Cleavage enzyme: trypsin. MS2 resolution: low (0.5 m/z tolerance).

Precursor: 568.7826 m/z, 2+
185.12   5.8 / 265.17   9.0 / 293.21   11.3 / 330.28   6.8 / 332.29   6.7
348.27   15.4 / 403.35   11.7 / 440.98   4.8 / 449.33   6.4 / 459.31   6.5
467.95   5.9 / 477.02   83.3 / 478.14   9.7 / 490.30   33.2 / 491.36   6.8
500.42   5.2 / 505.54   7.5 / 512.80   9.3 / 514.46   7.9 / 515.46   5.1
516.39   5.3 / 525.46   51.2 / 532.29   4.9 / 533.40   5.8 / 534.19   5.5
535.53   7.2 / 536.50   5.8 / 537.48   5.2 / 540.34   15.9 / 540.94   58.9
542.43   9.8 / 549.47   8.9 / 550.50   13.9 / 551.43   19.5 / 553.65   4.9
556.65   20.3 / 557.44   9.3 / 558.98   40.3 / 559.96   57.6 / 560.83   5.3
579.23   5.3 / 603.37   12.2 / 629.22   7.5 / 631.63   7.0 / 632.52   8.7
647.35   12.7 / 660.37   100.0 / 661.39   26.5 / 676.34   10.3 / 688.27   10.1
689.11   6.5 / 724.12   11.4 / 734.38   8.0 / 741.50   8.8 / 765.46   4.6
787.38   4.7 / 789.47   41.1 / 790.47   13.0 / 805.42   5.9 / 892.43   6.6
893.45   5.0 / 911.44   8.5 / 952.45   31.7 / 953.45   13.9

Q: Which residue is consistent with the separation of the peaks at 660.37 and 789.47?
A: Taking the difference yields 129.10, in agreement with glutamate (E), residue mass 129.04.

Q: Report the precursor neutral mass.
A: M = (m/z − 1.00728) × 2 = 1135.551 Da.

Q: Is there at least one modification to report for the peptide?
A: None.

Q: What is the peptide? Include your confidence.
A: SPYEGLSAGQK
Confidence: confident

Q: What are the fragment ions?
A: b2 at 185.12 | y6-H2O^2 at 293.21 | b3-H2O at 330.28 | y3 at 332.29 | b3 at 348.27 | y4 at 403.35 | a4 at 449.33 | b4-H2O at 459.31 | y9^2 at 477.02 | y5 at 490.30 | y5 13C at 491.36 | y10^2 at 525.46 | precursor-H2O^2 at 559.96 | y6 at 603.37 | b6 at 647.35 | y7 at 660.37 | y7 13C at 661.39 | b7 at 734.38 | b8-H2O at 787.38 | y8 at 789.47 | y8 13C at 790.47 | b8 at 805.42 | y9 at 952.45 | y9 13C at 953.45

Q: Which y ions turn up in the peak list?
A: y3, y4, y5, y6, y7, y8, y9 and y10.

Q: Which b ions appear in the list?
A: b2, b3, b6, b7 and b8.

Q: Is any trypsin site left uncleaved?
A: Zero missed sites.